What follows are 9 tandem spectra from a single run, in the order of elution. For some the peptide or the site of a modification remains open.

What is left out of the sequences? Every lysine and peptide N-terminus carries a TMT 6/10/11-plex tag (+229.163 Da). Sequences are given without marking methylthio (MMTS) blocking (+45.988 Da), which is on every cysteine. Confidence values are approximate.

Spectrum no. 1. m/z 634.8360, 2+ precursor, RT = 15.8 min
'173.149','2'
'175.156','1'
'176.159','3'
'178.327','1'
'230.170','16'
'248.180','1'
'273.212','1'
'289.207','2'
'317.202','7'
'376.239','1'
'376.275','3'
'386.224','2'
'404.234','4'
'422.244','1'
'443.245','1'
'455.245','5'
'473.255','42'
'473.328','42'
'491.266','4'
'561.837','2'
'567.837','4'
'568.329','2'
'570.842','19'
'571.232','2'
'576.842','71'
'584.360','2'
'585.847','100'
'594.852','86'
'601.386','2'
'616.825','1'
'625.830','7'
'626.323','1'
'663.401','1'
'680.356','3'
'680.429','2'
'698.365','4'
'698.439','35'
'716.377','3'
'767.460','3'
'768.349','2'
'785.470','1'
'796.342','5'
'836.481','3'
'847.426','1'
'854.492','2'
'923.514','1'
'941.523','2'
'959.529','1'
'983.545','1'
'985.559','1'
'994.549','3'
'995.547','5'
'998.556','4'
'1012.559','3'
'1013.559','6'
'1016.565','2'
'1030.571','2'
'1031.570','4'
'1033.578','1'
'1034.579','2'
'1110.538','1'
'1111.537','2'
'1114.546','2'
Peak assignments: y1 +K 376.275, y2 +P 473.328, y3 +Q 601.386, y4 +P 698.439, b1 +S 317.202, b2 +S 404.234, b3 +S(ph) 571.232, b5 +PQ 796.342, y3-NH3 584.360, y4-H2O 680.429, y5-H3PO4 767.460, y5-H2O 847.426, y6-H3PO4 854.492, b2-H2O 386.224, b3-H3PO4 473.255, b5-H3PO4 698.365, a1 289.207, a2 376.239, a5 768.349, prec-H3PO4++ 585.847, prec-H2O++ 625.830, prec-NH3++ 626.323, whole tag 230.170
Candidate: SSS(ph)PQPK, 98%
Backbone bonds with an ion: 6 of 6

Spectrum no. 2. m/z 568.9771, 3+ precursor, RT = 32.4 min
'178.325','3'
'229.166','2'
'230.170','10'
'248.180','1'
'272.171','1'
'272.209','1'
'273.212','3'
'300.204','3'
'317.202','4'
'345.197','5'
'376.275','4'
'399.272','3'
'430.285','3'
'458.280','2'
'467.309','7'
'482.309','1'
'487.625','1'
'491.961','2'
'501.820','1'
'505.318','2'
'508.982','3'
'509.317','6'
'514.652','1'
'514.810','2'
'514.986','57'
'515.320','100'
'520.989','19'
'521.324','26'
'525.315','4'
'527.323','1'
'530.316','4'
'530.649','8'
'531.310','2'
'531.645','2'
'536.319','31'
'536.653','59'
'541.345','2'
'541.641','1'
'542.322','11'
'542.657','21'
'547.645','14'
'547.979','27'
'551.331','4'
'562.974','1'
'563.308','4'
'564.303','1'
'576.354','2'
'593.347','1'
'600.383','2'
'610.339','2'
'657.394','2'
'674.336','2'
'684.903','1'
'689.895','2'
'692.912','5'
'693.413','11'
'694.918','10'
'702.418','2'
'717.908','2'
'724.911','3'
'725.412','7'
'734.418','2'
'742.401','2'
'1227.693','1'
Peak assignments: y1 +K 376.275, y2 +E 505.318, y3 +A 576.354, y4++ +K 467.309, b1 +D 345.197, b2 +L 458.280, y5-H3PO4++ 501.820, b4-H3PO4 674.336, a1 317.202, a2 430.285, prec-H3PO4+++ 536.319, prec-CH4SO+++ 547.645, prec-H2O+++ 562.974, prec-NH3+++ 563.308, whole tag 230.170, prec-H3PO4+++ isotope 536.653
Candidate: DLM(ox)S(ph)KAEK, 90%
Backbone bonds with an ion: 6 of 7

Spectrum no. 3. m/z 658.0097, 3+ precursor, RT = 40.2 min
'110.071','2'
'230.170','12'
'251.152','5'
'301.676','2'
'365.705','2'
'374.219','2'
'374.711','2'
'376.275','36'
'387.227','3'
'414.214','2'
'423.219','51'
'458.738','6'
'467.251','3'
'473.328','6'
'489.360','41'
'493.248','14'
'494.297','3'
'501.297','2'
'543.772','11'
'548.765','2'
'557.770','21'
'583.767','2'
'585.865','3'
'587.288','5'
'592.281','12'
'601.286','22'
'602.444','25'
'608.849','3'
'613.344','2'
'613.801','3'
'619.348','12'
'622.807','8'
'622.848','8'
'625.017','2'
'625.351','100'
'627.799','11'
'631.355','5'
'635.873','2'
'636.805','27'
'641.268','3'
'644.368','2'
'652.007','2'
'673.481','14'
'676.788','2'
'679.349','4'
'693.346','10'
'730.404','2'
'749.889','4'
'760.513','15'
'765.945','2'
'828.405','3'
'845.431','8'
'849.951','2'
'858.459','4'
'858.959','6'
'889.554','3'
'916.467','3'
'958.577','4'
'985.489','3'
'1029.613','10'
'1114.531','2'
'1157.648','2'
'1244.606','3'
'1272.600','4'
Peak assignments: y1 +K 376.275, y2 +L 489.360, y3 +L 602.444, y4 +A 673.481, y5 +S 760.513, y6 +E 889.554, b2 +RD 501.297, b2++ 251.152, b3++ +T 301.676, b5 +AG 730.404, b5++ 365.705, b6 +D 845.431, b6++ 423.219, b7 +A 916.467, b7++ 458.738, y7-H3PO4 958.577, y8-H3PO4 1029.613, b6-NH3 828.405, b6-H2O++ 414.214, b8-H3PO4 985.489, b8-H3PO4++ 493.248, b9-H3PO4 1114.531, b9-H3PO4++ 557.770, b10-H3PO4++ 601.286, b10-H2O++ 641.268, b11-H3PO4 1272.600, b11-H3PO4++ 636.805, b11-H2O++ 676.788, b12-H3PO4++ 693.346, b13-H3PO4++ 749.889, prec-H3PO4+++ 625.351, prec-H2O+++ 652.007, whole tag 230.170
Candidate: RDTAGDAS(ph)ESALLK, 99%
Backbone bonds with an ion: 11 of 13

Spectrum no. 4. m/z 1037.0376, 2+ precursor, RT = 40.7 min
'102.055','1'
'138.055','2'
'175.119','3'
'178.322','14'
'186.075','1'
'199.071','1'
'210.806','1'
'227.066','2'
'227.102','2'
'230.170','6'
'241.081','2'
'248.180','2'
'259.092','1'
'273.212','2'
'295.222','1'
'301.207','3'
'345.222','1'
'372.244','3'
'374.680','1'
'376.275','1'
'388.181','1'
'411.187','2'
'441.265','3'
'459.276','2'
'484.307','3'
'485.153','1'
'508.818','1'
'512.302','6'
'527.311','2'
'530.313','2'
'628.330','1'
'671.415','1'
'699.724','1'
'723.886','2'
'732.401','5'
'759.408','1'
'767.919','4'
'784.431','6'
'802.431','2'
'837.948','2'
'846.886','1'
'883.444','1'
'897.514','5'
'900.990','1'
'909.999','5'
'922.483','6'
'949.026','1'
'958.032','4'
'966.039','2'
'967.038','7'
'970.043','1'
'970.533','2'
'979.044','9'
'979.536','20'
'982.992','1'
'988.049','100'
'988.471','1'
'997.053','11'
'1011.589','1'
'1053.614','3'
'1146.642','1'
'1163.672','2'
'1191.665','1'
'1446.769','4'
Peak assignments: y1 +R 175.119, y3 +LG 345.222, y8 784.431, y9 +L 897.514, y10 +R 1053.614, y10++ 527.311, y14++ 732.401, y15++ +A 767.919, b1 +A 301.207, b2 +A 372.244, y14-NH3 1446.769, y14-NH3++ 723.886, y15-NH3++ 759.408, y16-H3PO4++ 802.431, y17-H3PO4++ 837.948, b3-H3PO4 441.265, b4-H3PO4 512.302, b8-H3PO4 922.483, b10-H3PO4 1191.665, b17-H3PO4++ 900.990, a1 273.212, prec-H3PO4++ 988.049, internal PPTD 411.187, whole tag 230.170
Candidate: AAS(ph)APPTDRLPPASSLGR, 98%
Backbone bonds with an ion: 9 of 17

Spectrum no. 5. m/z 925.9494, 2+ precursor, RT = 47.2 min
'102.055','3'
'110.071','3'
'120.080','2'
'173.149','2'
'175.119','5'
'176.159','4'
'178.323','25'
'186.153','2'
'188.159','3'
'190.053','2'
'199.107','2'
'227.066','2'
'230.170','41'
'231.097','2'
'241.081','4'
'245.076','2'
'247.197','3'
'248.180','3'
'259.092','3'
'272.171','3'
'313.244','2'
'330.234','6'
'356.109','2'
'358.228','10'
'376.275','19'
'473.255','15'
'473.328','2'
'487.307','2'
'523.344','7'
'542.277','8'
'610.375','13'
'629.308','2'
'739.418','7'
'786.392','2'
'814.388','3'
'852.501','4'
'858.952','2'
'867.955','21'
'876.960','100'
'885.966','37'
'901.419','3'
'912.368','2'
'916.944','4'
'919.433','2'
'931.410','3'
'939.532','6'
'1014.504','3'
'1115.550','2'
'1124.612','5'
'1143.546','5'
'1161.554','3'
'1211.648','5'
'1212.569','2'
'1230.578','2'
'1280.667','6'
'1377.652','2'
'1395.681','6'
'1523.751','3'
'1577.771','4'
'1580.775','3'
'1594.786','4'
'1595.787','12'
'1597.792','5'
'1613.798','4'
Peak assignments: y1 +K 376.275, y2 +F 523.344, y3 +S 610.375, y4 +E 739.418, y5 +L 852.501, y6 +S 939.532, y8 +GQ 1124.612, y9 +S 1211.648, b1 +Q 358.228, b2 +D 473.255, b6 912.368, y10-H3PO4 1280.667, y11-H3PO4 1395.681, b3-H3PO4 542.277, b4-H3PO4 629.308, b6-H3PO4 814.388, b7-H3PO4 901.419, b8-H3PO4 1014.504, b9-H3PO4 1143.546, b10-H3PO4 1230.578, b11-H3PO4 1377.652, a1 330.234, prec-H3PO4++ 876.960, prec-H2O++ 916.944, immonium E 102.055, immonium F 120.080, whole tag 230.170
Candidate: QDS(ph)SGQSLESFK, 98%
Backbone bonds with an ion: 10 of 11

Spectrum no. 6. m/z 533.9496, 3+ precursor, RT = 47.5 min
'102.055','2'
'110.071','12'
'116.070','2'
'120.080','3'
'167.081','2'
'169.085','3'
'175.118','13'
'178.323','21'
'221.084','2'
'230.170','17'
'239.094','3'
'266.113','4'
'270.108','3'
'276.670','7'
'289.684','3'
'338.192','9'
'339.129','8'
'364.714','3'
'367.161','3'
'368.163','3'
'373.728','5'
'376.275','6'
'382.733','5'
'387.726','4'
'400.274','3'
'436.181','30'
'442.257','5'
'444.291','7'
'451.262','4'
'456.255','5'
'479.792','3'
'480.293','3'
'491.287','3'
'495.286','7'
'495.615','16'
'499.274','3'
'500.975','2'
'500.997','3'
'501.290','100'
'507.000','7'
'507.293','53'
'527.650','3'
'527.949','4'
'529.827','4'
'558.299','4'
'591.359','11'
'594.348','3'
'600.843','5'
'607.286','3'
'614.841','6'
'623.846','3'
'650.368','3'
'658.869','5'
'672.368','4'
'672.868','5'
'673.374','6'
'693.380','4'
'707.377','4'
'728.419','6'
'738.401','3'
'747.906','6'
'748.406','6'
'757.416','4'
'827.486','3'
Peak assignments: y1 +R 175.118, y4 +GLV 444.291, y5 +F 591.359, y6 +H 728.419, y6++ 364.714, y7 +V 827.486, b8++ 607.286, b4-H3PO4++ 338.192, b5-H3PO4++ 387.726, b6-H3PO4++ 456.255, b8-H3PO4++ 558.299, b9-H3PO4++ 614.841, prec-H3PO4+++ 501.290, prec-H2O+++ 527.949, immonium H 110.071, immonium F 120.080, whole tag 230.170
Candidate: YRGS(ph)VHFGLVR, 99%
Backbone bonds with an ion: 6 of 10

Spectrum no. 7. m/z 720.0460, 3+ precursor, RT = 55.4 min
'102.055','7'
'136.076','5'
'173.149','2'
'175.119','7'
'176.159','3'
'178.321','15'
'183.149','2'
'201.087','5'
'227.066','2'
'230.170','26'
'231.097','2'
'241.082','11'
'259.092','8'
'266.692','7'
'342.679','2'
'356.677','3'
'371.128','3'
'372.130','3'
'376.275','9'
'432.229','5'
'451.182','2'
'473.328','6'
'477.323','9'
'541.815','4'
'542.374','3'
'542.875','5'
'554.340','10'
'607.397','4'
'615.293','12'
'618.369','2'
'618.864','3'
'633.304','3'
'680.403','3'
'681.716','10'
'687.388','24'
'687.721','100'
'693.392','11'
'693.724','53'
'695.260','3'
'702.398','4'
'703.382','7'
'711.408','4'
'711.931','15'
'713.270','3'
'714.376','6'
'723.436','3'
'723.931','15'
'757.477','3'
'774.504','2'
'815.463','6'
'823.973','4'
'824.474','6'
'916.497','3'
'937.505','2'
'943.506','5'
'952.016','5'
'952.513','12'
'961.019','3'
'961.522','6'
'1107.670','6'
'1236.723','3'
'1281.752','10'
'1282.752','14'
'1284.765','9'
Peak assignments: y1 +R 175.119, y2++ +K 266.692, y4 +IE 774.504, y7 +GYI 1107.670, y7++ 554.340, y8++ +Q 618.369, y10++ +PI 723.436, b2 +SD 432.229, b5 +GGS(ph) 713.270, y4-NH3 757.477, b5-H3PO4 615.293, b5-H2O 695.260, prec-H3PO4+++ 687.388, prec-NH3+++ 714.376, immonium E 102.055, immonium Y 136.076, whole tag 230.170
Candidate: SDGGS(ph)PIQGYIIEKR, 95%
Backbone bonds with an ion: 7 of 14

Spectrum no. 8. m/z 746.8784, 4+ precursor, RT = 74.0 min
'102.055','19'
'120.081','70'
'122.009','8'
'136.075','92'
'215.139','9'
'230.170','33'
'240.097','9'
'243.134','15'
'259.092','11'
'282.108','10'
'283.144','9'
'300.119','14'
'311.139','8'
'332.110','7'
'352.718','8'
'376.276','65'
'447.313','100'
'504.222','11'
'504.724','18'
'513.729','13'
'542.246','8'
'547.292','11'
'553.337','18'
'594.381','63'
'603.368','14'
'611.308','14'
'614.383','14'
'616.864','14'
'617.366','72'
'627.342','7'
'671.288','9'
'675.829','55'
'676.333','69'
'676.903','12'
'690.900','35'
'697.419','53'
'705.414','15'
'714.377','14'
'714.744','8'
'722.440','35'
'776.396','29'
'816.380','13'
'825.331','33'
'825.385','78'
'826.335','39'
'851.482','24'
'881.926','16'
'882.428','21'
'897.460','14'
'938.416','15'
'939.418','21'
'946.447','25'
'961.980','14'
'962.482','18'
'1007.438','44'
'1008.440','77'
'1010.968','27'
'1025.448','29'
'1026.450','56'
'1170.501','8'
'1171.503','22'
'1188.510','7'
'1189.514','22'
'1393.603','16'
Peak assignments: y1 +K 376.276, y2 +A 447.313, y3 +F 594.381, y4 +Q 722.440, y5 +E 851.482, b3 +RID 614.383, b8++ 611.308, b9++ +E 675.829, b12++ +PSD 825.385, b13++ +L 881.926, b14++ +E 946.447, b15++ +E 1010.968, y4-NH3 705.414, b4-H3PO4 697.419, b12-H3PO4++ 776.396, b12-H2O++ 816.380, b14-H3PO4++ 897.460, b15-H3PO4++ 961.980, internal LE-CO 215.139, internal LE 243.134, internal EE 259.092, internal PSD-H2O 282.108, internal PSD 300.119, internal PSDLE 542.246, internal PSDLEE 671.288, immonium E 102.055, immonium F 120.081, whole tag 230.170, b9++ isotope 676.333, b13++ isotope 882.428, b15-H3PO4++ isotope 962.482
Candidate: RIDT(ph)PSLEEPSDLEELEQFAK, 75%; alternatively RIDTPS(ph)LEEPSDLEELEQFAK, 25%

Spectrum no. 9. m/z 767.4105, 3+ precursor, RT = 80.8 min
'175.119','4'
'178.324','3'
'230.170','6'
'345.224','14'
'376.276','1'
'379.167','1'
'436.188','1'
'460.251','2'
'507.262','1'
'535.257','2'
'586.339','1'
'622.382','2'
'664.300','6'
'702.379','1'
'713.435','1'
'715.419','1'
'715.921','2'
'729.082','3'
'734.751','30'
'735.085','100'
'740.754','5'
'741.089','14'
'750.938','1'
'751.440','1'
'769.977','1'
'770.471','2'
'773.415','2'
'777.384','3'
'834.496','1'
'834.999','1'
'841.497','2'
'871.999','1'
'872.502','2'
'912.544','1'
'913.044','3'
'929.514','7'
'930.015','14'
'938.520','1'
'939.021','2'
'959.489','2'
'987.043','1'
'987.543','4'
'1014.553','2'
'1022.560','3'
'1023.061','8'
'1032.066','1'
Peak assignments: y1 +R 175.119, y3 +LG 345.224, y4 +D 460.251, y6 +LE 702.379, y7 +A 773.415, y9++ +LK 622.382, b1 +C 379.167, b2 +G 436.188, b3 +V 535.257, b4 +E 664.300, b5 +I 777.384, y11-H3PO4++ 713.435, y12-H3PO4++ 769.977, y13-H3PO4++ 834.496, y15-H3PO4++ 912.544, b7-H3PO4 959.489, b9-H3PO4++ 715.419, b10-H3PO4++ 750.938, b12-H3PO4++ 871.999, b13-H3PO4++ 929.514, a3 507.262, prec-H3PO4+++ 734.751, whole tag 230.170, b9-H3PO4++ isotope 715.921, b10-H3PO4++ isotope 751.440, y13-H3PO4++ isotope 834.999, b12-H3PO4++ isotope 872.502, y15-H3PO4++ isotope 913.044, b13-H3PO4++ isotope 930.015
Candidate: CGVEIIS(ph)LKALEDLGR, 99%
Backbone bonds with an ion: 11 of 15

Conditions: The sample was taken from Mus musculus. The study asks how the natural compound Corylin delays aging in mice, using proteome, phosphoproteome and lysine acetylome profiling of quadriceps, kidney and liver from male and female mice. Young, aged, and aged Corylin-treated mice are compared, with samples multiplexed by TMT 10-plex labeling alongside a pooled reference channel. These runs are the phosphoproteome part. Experimental condition: strain: C57BL/6J; material: quadriceps muscle; extract: TiO2 phosphopeptide enrichment (acetyl-lysine flow-through); sex: female; mixed groups: young, aged, aged + Corylin, pooled reference. Proteins were digested with trypsin. Which instrument? Orbitrap Fusion Lumos.